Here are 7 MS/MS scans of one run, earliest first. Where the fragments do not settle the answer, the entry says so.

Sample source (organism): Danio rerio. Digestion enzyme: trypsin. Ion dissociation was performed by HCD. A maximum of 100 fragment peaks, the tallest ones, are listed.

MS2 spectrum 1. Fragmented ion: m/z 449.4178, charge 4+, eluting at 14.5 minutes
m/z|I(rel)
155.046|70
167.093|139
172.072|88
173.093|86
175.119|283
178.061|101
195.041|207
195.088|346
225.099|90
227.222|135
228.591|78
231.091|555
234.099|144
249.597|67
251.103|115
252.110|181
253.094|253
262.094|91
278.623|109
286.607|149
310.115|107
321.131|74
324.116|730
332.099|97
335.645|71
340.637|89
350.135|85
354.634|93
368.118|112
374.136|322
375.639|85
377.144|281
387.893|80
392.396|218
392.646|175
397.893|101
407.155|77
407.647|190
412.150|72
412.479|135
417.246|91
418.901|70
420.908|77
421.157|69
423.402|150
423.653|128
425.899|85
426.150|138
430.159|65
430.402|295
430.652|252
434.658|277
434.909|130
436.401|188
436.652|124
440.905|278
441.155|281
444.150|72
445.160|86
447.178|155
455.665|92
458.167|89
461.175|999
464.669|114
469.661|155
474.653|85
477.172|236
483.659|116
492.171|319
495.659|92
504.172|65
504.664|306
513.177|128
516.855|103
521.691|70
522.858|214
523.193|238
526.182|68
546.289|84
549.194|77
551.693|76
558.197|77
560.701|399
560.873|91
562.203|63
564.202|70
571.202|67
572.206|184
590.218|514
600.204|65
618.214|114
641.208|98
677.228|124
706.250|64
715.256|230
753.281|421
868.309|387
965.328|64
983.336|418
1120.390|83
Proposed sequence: NGGHGHDHDDYEHC[+45.9877]R, probability 90%
Observed mass: 1793.642 Da
Annotation: b2-NH3 at 155.046 | GH-CO internal at 167.093 | b2 at 172.072 | y1 at 175.119 | GH internal at 195.088 | HD-CO internal at 225.099 | y3^2+ at 231.091 | GGH internal at 252.110 | HD internal at 253.094 | y4-H2O^2+ at 286.607 | GHD internal at 310.115 | y2 at 324.116 | DHD internal at 368.118 | y8^3+ at 374.136 | y5^2+ at 377.144 | y12^4+ at 392.396 | y12^4+ isotope at 392.646 | y9^3+ at 412.479 | y14^4+ at 420.908 | y14^4+ isotope at 421.157 | y6^2+ at 434.658 | y3-NH3 at 444.150 | parent-NH3^4+ at 445.160 | b9-NH3^2+ at 455.665 | y10^3+ at 458.167 | y3 at 461.175 | y11^3+ at 477.172 | y7-NH3^2+ at 483.659 | y7^2+ at 492.171 | b10-NH3^2+ at 513.177 | b10^2+ at 521.691 | y12^3+ at 522.858 | y12^3+ isotope at 523.193 | y8-H2O^2+ at 551.693 | y8^2+ at 560.701 | y14^3+ at 560.873 | y4-H2O at 572.206 | y4 at 590.218 | y9^2+ at 618.214 | y11-H2O^2+ at 706.250 | y11^2+ at 715.256 | y5 at 753.281 | y6 at 868.309 | y7-H2O at 965.328 | y7 at 983.336 | y8 at 1120.390

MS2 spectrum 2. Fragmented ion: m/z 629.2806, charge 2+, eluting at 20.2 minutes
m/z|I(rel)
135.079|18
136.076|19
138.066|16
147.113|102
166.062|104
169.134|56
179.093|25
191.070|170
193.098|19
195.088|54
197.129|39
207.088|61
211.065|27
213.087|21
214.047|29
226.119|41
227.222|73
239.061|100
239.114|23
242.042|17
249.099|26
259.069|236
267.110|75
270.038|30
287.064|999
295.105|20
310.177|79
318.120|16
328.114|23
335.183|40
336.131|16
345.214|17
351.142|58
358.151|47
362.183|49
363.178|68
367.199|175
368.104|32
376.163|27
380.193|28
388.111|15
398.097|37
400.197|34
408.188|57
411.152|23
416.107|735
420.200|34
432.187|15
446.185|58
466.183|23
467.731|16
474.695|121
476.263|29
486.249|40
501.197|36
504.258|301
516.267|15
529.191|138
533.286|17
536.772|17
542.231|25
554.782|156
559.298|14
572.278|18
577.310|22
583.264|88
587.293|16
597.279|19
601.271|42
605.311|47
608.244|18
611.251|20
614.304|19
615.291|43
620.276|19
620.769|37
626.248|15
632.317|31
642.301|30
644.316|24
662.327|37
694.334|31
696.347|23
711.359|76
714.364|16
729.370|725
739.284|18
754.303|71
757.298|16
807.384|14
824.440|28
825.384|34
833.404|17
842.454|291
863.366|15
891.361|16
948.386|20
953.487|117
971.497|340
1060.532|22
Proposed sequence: C[+45.9877]HELPQHGYK, probability 90%
Observed mass: 1256.547 Da
Annotation: Imm-Y at 136.076 | y1 at 147.113 | HG internal at 195.088 | PQ internal at 226.119 | HE-CO internal at 239.114 | HE-H2O internal at 249.099 | a2 at 259.069 | HE internal at 267.110 | b2 at 287.064 | y2 at 310.177 | HGY internal at 358.151 | HEL-H2O internal at 362.183 | PQH internal at 363.178 | y3 at 367.199 | HEL internal at 380.193 | a3 at 388.111 | b3-H2O at 398.097 | b3 at 416.107 | PQHG internal at 420.200 | b7^2+ at 446.185 | b8-NH3^2+ at 466.183 | b8^2+ at 474.695 | LPQH internal at 476.263 | y8^2+ at 486.249 | a4 at 501.197 | y4 at 504.258 | b4 at 529.191 | y9^2+ at 554.782 | PQHGY internal at 583.264 | y5-NH3 at 615.291 | parent-H2O^2+ at 620.276 | parent-NH3^2+ at 620.769 | b5 at 626.248 | y5 at 632.317 | y6 at 729.370 | b6 at 754.303 | y7 at 842.454 | a7 at 863.366 | b7 at 891.361 | b8 at 948.386 | y8-H2O at 953.487 | y8 at 971.497

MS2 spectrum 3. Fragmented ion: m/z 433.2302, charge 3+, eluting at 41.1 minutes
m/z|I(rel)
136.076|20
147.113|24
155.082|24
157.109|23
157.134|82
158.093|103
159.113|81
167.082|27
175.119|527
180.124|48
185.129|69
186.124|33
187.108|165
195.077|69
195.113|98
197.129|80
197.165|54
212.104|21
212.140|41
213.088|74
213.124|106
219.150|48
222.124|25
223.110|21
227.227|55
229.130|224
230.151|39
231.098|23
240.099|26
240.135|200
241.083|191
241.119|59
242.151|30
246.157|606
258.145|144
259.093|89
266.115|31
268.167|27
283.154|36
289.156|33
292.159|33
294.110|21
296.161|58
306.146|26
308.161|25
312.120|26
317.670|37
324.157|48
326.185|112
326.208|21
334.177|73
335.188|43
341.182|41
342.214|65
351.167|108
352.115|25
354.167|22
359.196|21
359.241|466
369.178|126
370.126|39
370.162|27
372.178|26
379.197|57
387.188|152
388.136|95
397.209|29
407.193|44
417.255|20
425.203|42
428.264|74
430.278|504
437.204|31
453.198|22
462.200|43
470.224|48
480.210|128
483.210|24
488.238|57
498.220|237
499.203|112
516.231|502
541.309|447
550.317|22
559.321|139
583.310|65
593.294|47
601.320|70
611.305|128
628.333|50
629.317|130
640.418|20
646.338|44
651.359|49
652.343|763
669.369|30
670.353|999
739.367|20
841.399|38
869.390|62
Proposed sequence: KEEELQE(-18.01)ALAR, probability 80%
Observed mass: 1296.669 Da
Annotation: y1-H2O at 157.109 | AL-CO internal at 157.134 | y1-NH3 at 158.093 | y1 at 175.119 | y3^2+ at 180.124 | AL internal at 185.129 | QE(-18.01)-CO internal at 212.104 | y2-NH3 at 229.130 | a2 at 230.151 | EE-CO internal at 231.098 | QE(-18.01) internal at 240.099 | b2-H2O at 240.135 | EE-H2O internal at 241.083 | b2-NH3 at 241.119 | LQ internal at 242.151 | y2 at 246.157 | b2 at 258.145 | EE internal at 259.093 | E(-18.01)AL internal at 296.161 | y6-H2O^2+ at 326.185 | y6^2+ at 335.188 | y3-NH3 at 342.214 | EEL-H2O internal at 354.167 | a3 at 359.196 | y3 at 359.241 | b3-H2O at 369.178 | EEE-H2O internal at 370.126 | b3-NH3 at 370.162 | EEL internal at 372.178 | b3 at 387.188 | EEE internal at 388.136 | y4 at 430.278 | b8^2+ at 470.224 | a4 at 488.238 | b4-H2O at 498.220 | b4-NH3 at 499.203 | b4 at 516.231 | y5 at 541.309 | a5 at 601.320 | b5-H2O at 611.305 | b5 at 629.317 | y6-H2O at 651.359 | y6-NH3 at 652.343 | y6 at 669.369 | b6-H2O at 739.367

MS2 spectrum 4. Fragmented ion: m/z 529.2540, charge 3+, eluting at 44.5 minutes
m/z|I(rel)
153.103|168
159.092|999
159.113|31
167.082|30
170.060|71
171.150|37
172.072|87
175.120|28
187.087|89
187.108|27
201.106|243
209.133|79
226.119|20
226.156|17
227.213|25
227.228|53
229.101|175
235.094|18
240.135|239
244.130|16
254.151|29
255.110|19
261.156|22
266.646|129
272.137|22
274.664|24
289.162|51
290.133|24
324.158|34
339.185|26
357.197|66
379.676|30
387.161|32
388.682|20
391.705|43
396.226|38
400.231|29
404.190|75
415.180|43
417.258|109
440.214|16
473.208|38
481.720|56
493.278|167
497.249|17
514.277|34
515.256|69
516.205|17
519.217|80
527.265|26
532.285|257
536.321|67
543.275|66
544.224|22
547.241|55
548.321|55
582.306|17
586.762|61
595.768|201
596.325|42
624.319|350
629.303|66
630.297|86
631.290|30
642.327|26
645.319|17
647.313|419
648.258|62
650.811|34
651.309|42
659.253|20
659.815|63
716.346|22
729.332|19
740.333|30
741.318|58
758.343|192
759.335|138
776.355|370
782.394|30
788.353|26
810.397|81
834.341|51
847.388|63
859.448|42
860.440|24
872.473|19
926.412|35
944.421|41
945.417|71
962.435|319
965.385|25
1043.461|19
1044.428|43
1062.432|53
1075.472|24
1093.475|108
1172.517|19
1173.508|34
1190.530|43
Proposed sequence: D(-18.01)GIKPMWEDDRNK, probability 85%
Protein's organism: Danio rerio
Observed mass: 1584.740 Da
Annotation: Imm-W at 159.092 | PM-CO internal at 201.106 | y3^2+ at 209.133 | KP internal at 226.156 | PM internal at 229.101 | a3 at 240.135 | y2-NH3 at 244.130 | y2 at 261.156 | y4^2+ at 266.646 | DR internal at 272.137 | y5^2+ at 324.158 | KPM internal at 357.197 | y6-H2O^2+ at 379.676 | DDR internal at 387.161 | y6^2+ at 388.682 | b4 at 396.226 | y3-NH3 at 400.231 | PMW internal at 415.180 | y3 at 417.258 | y10^3+ at 440.214 | y7-NH3^2+ at 473.208 | y7^2+ at 481.720 | b5 at 493.278 | y4-H2O at 514.277 | y4-NH3 at 515.256 | EDDR internal at 516.205 | y4 at 532.285 | KPMW internal at 543.275 | PMWE internal at 544.224 | y8^2+ at 547.241 | y9-H2O^2+ at 586.762 | y9^2+ at 595.768 | a6 at 596.325 | b6 at 624.319 | y5-H2O at 629.303 | y5 at 647.313 | y10-H2O^2+ at 650.811 | y10-NH3^2+ at 651.309 | PMWED internal at 659.253 | y10^2+ at 659.815 | y6-H2O at 758.343 | y6-NH3 at 759.335 | y6 at 776.355 | b7 at 810.397 | y7-H2O at 944.421 | y7-NH3 at 945.417 | y7 at 962.435 | y8-H2O at 1075.472 | y8 at 1093.475 | y9-H2O at 1172.517 | y9-NH3 at 1173.508 | y9 at 1190.530

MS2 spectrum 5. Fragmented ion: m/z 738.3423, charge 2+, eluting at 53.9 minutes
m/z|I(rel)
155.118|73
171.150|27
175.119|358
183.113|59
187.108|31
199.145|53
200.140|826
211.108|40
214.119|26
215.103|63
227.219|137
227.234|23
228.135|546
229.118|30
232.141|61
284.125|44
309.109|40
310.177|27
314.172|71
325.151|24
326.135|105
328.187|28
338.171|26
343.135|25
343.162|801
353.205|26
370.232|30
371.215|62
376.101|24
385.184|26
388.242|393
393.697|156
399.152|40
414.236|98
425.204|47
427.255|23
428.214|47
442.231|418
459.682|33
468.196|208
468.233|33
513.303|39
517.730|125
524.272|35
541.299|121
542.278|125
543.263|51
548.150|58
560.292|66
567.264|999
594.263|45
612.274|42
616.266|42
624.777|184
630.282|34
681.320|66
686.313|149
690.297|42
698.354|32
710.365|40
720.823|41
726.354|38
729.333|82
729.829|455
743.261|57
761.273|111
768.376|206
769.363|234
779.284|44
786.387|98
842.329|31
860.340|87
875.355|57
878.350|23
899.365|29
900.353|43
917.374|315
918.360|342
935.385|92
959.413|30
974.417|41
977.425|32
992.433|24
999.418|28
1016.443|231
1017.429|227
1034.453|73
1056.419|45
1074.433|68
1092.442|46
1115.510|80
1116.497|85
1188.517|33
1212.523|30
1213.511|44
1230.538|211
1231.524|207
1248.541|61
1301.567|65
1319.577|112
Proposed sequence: NIDVVC[+45.9877]PEGDGRR, probability 90%
Protein's organism: Achromobacter lyticus
Observed mass: 1474.670 Da
Annotation: VV-CO internal at 171.150 | y1 at 175.119 | DV-CO internal at 187.108 | VV internal at 199.145 | a2 at 200.140 | b2-NH3 at 211.108 | DV internal at 215.103 | b2 at 228.135 | ID internal at 229.118 | PEG internal at 284.125 | DVV internal at 314.172 | b3-H2O at 325.151 | b3-NH3 at 326.135 | IDV internal at 328.187 | b3 at 343.162 | y3-H2O at 370.232 | y3-NH3 at 371.215 | C[+45.9877]PE internal at 376.101 | y7-NH3^2+ at 385.184 | y3 at 388.242 | y7^2+ at 393.697 | PEGD internal at 399.152 | a4 at 414.236 | b4-NH3 at 425.204 | IDVV internal at 427.255 | b4 at 442.231 | y8-NH3^2+ at 459.682 | y8^2+ at 468.196 | a5 at 513.303 | y9^2+ at 517.730 | b5-NH3 at 524.272 | b5 at 541.299 | y5-H2O at 542.278 | y5-NH3 at 543.263 | y5 at 560.292 | y10^2+ at 567.264 | PEGDGR internal at 612.274 | y11-NH3^2+ at 616.266 | y11^2+ at 624.777 | y12^2+ at 681.320 | b6 at 690.297 | parent-H2O^2+ at 729.333 | parent-NH3^2+ at 729.829 | y7-H2O at 768.376 | y7-NH3 at 769.363 | y7 at 786.387 | b8-NH3 at 899.365 | y8-H2O at 917.374 | y8-NH3 at 918.360 | y8 at 935.385 | y9-H2O at 1016.443 | y9-NH3 at 1017.429 | y9 at 1034.453 | y10-H2O at 1115.510 | y10-NH3 at 1116.497 | y11-H2O at 1230.538 | y11-NH3 at 1231.524 | y11 at 1248.541 | b12 at 1301.567

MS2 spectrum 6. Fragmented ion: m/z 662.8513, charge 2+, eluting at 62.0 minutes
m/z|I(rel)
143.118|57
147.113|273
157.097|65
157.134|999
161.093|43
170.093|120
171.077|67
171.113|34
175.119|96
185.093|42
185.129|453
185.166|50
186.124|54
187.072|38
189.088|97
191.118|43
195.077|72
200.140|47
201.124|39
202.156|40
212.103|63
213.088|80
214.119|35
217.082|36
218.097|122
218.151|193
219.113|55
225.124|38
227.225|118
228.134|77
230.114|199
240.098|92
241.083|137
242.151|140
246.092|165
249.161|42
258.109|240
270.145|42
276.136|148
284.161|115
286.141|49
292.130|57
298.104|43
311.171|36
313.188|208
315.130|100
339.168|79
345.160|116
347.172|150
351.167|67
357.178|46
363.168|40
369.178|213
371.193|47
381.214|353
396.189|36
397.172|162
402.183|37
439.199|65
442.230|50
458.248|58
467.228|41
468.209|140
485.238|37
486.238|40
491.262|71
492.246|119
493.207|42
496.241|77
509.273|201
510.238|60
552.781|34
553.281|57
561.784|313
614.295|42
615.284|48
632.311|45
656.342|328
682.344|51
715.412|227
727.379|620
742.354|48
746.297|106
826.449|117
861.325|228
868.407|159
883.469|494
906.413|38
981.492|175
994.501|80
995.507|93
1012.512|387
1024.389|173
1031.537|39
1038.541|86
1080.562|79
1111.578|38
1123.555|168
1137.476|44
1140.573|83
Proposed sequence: ALQEGVAFQYAK, probability 99%
Observed mass: 1323.688 Da
Annotation: VA-CO internal at 143.118 | y1 at 147.113 | GV internal at 157.097 | a2 at 157.134 | VA internal at 171.113 | b2 at 185.129 | EG internal at 187.072 | AF-CO internal at 191.118 | y2-H2O at 200.140 | y2-NH3 at 201.124 | y2 at 218.151 | AF internal at 219.113 | GVA internal at 228.134 | QE-CO internal at 230.114 | QE-H2O internal at 240.098 | LQ internal at 242.151 | QE internal at 258.109 | FQ internal at 276.136 | EGV internal at 286.141 | QY internal at 292.130 | b3 at 313.188 | QEG internal at 315.130 | AFQ internal at 347.172 | EGVA internal at 357.178 | QYA internal at 363.168 | LQE internal at 371.193 | y3 at 381.214 | FQY internal at 439.199 | b4 at 442.230 | y4-H2O at 491.262 | y4-NH3 at 492.246 | y4 at 509.273 | AFQY internal at 510.238 | y10-H2O^2+ at 561.784 | y5 at 656.342 | y6 at 727.379 | y7 at 826.449 | y8 at 883.469 | y9-H2O at 994.501 | y9-H2O isotope at 995.507 | y9 at 1012.512 | y10-NH3 at 1123.555 | y10 at 1140.573

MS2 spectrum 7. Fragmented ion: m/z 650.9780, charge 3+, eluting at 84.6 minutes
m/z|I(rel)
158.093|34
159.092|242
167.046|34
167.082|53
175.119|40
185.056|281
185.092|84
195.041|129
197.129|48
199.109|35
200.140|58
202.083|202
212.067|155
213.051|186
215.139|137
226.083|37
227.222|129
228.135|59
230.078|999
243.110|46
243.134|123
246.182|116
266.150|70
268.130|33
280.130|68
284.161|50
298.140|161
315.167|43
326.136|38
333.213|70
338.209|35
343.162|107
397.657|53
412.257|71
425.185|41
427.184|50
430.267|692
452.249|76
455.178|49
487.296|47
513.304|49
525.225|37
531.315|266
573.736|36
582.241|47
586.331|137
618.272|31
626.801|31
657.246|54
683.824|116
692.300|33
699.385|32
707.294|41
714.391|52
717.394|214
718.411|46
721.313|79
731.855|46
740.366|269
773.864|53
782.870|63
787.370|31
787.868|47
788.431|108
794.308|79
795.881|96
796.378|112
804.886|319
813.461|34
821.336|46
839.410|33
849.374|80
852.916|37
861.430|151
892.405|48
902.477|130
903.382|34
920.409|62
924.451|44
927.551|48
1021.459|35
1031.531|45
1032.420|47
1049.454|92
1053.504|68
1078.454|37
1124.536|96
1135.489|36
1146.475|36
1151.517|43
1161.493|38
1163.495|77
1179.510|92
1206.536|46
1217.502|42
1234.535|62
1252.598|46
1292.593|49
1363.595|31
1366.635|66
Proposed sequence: DNIELNQAENAWTPSVK with a sodium ion in place of a proton (+21.982 Da) (unlocalised), probability 90%
Protein's organism: Danio rerio
Observed mass: 1949.912 Da
Annotation: Imm-W at 159.092 | PS-H2O internal at 167.082 | PS internal at 185.092 | TP internal at 199.109 | NI-CO internal at 200.140 | a2 at 202.083 | b2-H2O at 212.067 | b2-NH3 at 213.051 | IE-CO internal at 215.139 | NI internal at 228.135 | b2 at 230.078 | NQ internal at 243.110 | IE internal at 243.134 | y2 at 246.182 | PSV-H2O internal at 266.150 | PSV internal at 284.161 | a3 at 315.167 | b3-NH3 at 326.136 | y3 at 333.213 | b3 at 343.162 | y4-H2O at 412.257 | y4 at 430.267 | b4-NH3 at 455.178 | y5-H2O at 513.304 | y5 at 531.315 | y11^2+ at 626.801 | y12^2+ at 683.824 | y6-H2O at 699.385 | y6 at 717.394 | y13-NH3^2+ at 731.855 | y13^2+ at 740.366 | y7 at 788.431 | y14-H2O^2+ at 795.881 | y14-NH3^2+ at 796.378 | y14^2+ at 804.886 | y15-NH3^2+ at 852.916 | y15^2+ at 861.430 | y8 at 902.477 | a9 at 1021.459 | b9-NH3 at 1032.420 | b9 at 1049.454 | y9 at 1053.504 | y10 at 1124.536 | b10-NH3 at 1146.475 | b10 at 1163.495 | a11 at 1206.536 | b11-NH3 at 1217.502 | b11 at 1234.535 | y11 at 1252.598 | y12 at 1366.635